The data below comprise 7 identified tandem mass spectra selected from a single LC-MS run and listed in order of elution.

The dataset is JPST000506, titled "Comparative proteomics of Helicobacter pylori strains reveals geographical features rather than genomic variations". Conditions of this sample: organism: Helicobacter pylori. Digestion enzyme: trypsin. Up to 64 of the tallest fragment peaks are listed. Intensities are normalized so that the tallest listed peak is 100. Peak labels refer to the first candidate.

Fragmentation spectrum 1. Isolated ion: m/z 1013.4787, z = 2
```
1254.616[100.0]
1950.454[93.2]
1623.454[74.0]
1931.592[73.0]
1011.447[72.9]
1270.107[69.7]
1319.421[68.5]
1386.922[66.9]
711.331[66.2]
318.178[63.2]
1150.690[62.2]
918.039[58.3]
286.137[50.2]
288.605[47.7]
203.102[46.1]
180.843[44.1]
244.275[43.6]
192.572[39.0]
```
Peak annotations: y3 (318.178) | y6 (711.331) | y8 (1011.447) | b2 (203.102) | b3-H2O (286.137)
Best hit: TTTQNNIIEHYYTENGK, good

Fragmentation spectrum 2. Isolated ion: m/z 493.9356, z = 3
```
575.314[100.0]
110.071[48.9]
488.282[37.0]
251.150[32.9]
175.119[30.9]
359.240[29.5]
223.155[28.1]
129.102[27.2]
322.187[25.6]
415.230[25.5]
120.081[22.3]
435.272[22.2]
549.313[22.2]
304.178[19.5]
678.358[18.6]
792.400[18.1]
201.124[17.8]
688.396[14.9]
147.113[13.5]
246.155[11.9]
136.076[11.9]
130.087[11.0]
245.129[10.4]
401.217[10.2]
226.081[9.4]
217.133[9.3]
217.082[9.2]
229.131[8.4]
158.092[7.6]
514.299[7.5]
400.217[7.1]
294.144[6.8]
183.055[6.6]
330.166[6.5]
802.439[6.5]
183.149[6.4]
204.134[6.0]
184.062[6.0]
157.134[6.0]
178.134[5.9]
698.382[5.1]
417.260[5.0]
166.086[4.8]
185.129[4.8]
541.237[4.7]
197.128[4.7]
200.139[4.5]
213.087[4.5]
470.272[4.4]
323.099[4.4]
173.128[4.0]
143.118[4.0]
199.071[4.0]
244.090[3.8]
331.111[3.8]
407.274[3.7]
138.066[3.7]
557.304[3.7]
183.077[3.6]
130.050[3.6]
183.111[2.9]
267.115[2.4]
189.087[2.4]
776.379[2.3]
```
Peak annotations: y1 (175.119) | y2 (246.155) | y3 (359.240) | y4 (488.282) | y5 (575.314) | y6 (688.396) | y7 (802.439) | b2 (251.150) | b3 (322.187) | b4 (435.272) | b5 (549.313) | b6 (678.358) | b7 (792.400) | y1-NH3 (158.092) | y2-NH3 (229.131) | y4-H2O (470.272) | y5-H2O (557.304) | b3-H2O (304.178) | b4-H2O (417.260) | a2 (223.155) | a4 (407.274) | int IA-CO (157.134) | int IS-CO (173.128) | int IS-H2O (183.111) | int IA (185.129) | int SE-CO (189.087) | int SE-H2O (199.071) | int IS (201.124) | int SE (217.082) | int NE-H2O (226.081) | int NE (244.090) | int ISE (330.166) | immonium H (110.071)
Best hit: HIALNENISELAR, firm

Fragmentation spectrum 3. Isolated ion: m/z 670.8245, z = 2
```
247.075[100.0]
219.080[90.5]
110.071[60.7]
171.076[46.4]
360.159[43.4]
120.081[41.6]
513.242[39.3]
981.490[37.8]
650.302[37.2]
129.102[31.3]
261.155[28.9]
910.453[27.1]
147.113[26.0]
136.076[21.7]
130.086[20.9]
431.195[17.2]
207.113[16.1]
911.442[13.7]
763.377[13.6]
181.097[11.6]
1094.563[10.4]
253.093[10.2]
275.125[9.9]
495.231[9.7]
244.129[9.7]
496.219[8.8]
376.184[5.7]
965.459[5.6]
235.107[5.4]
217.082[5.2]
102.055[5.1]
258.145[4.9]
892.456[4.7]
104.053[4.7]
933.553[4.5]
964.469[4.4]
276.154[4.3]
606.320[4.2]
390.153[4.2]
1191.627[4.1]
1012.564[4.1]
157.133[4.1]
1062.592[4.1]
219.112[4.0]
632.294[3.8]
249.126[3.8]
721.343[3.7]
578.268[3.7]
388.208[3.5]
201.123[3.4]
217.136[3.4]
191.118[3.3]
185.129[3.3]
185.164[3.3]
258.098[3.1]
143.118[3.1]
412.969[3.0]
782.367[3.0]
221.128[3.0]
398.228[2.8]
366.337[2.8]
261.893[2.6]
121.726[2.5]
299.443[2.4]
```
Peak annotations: y1 (147.113) | y2 (261.155) | y3 (376.184) | y4 (513.242) | y5 (650.302) | y6 (763.377) | y7 (910.453) | y8 (981.490) | y9 (1094.563) | b2 (247.075) | b3 (360.159) | b4 (431.195) | b5 (578.268) | b8 (965.459) | y1-H2O (129.102) | y1-NH3 (130.086) | y2-NH3 (244.129) | y4-H2O (495.231) | y4-NH3 (496.219) | y5-H2O (632.294) | y8-NH3 (964.469) | a2 (219.080) | int LA-CO (157.133) | int LA (185.129) | int AF-CO (191.118) | int AF (219.112) | int HD (253.093) | int HH (275.125) | int IHH (388.208) | int HHD (390.153) | immonium M (104.053) | immonium H (110.071) | immonium F (120.081)
Best hit: DMLAFIHHDNK, good

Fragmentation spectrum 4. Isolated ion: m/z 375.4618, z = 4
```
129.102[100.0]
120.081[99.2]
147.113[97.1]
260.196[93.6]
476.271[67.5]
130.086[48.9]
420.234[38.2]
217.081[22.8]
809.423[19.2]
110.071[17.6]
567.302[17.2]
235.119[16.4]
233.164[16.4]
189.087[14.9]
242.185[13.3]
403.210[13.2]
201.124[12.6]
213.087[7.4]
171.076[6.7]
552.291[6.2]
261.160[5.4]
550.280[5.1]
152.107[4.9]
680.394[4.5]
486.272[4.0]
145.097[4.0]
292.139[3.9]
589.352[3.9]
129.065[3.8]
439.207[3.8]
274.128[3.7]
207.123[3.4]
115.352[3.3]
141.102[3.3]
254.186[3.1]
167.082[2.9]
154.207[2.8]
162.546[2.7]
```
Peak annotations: y1 (147.113) | y2 (260.196) | y4 (476.271) | y5 (589.352) | b4 (420.234) | b5 (567.302) | b6 (680.394) | b7 (809.423) | y1-H2O (129.102) | y1-NH3 (130.086) | y2-H2O (242.185) | b4-NH3 (403.210) | b5-NH3 (550.280) | int TD-CO (189.087) | int PH-CO (207.123) | int TD (217.081) | int FL-CO (233.164) | int PH (235.119) | int FL (261.160) | int GPH (292.139) | int GPHF (439.207) | immonium H (110.071) | immonium F (120.081)
Best hit: KGPHFLETITDLK, firm

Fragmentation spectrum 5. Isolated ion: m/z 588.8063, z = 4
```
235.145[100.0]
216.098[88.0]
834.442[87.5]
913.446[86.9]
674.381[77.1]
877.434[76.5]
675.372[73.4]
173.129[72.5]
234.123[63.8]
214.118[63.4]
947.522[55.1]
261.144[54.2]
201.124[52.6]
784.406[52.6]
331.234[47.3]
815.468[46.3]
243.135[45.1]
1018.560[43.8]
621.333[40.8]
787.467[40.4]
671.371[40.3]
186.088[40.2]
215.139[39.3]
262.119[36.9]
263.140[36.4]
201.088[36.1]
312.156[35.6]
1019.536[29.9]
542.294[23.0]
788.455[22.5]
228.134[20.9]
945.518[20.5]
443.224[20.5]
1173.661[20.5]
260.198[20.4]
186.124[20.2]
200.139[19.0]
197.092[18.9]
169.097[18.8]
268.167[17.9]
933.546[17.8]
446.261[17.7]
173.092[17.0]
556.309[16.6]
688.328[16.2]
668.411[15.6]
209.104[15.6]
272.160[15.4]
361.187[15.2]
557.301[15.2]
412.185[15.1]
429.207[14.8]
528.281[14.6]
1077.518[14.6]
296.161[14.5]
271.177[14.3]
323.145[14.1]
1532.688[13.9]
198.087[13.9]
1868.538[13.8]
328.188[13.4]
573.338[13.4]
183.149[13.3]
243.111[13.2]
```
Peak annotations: y2 (260.198) | y3 (331.234) | y5 (573.338) | y6 (674.381) | y7 (787.467) | y9 (945.518) | y19^2 (1019.536) | b2 (214.118) | b4 (429.207) | b5 (542.294) | y5-NH3 (556.309) | b2-NH3 (197.092) | b4-NH3 (412.185) | a2 (186.124)
Best hit: VNTNINAMNAHVQSALTQNALK, good

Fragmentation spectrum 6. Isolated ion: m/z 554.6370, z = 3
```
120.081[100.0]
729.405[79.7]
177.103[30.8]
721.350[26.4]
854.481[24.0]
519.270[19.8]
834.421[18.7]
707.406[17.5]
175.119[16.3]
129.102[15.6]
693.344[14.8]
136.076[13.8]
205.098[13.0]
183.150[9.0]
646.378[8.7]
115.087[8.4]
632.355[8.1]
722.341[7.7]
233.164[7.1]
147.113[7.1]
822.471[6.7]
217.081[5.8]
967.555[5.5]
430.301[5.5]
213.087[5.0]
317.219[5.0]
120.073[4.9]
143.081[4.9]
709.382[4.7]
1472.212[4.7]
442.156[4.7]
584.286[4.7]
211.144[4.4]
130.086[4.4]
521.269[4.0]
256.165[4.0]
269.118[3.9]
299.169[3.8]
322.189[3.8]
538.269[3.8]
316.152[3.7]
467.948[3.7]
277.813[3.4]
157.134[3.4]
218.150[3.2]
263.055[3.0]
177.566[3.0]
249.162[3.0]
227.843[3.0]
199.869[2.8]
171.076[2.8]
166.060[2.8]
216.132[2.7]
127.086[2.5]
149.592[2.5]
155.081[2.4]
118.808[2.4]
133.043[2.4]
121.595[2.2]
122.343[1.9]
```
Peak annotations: y1 (175.119) | y4 (519.270) | y5 (632.355) | y6 (729.405) | b2 (205.098) | b5 (584.286) | b6 (721.350) | b7 (834.421) | a2 (177.103) | a6 (693.344) | int PL-CO (183.150) | int PL (211.144) | immonium F (120.081) | immonium C(cam) (133.043)
Best hit: GFELHHIVPLC[Carbamidomethyl]LAR, firm

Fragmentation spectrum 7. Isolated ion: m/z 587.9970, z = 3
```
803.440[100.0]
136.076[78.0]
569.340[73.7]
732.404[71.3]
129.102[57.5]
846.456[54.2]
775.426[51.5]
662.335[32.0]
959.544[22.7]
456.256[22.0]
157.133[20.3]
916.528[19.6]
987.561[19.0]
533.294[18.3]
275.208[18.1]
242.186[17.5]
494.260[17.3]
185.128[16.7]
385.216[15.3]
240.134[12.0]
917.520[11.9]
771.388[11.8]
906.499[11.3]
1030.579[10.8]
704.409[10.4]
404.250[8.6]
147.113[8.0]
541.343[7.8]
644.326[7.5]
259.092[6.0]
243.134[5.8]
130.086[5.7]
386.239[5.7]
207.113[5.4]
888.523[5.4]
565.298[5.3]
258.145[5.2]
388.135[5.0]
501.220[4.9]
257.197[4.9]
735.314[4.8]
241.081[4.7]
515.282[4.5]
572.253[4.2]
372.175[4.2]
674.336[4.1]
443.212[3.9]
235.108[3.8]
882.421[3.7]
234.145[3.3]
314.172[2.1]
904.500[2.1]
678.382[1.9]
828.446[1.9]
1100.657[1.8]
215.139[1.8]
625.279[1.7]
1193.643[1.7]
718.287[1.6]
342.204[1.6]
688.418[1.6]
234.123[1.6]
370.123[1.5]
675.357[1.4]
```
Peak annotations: y1 (147.113) | y2 (275.208) | y3 (404.250) | y4 (533.294) | y5 (662.335) | y6 (775.426) | y7 (846.456) | y8 (959.544) | y9 (1030.579) | y10 (1193.643) | b3 (385.216) | b4 (456.256) | b5 (569.340) | b6 (732.404) | b7 (803.440) | b8 (916.528) | b9 (987.561) | y1-H2O (129.102) | y1-NH3 (130.086) | y2-H2O (257.197) | y3-H2O (386.239) | y4-H2O (515.282) | y4-H2O^2 (258.145) | y5-H2O (644.326) | y7-H2O (828.446) | a5 (541.343) | a6 (704.409) | int AL-CO (157.133) | int AL (185.128) | int YA-CO (207.113) | int LE-CO (215.139) | int YA (235.108) | int EE-H2O (241.081) | int LE (243.134) | int EE (259.092) | int ALE (314.172) | int EEE-H2O (370.123) | int LEE (372.175) | int EEE (388.135) | int ALEE (443.212) | int LEEE (501.220) | immonium Y (136.076)
Best hit: RLDALYALALEEEKK, firm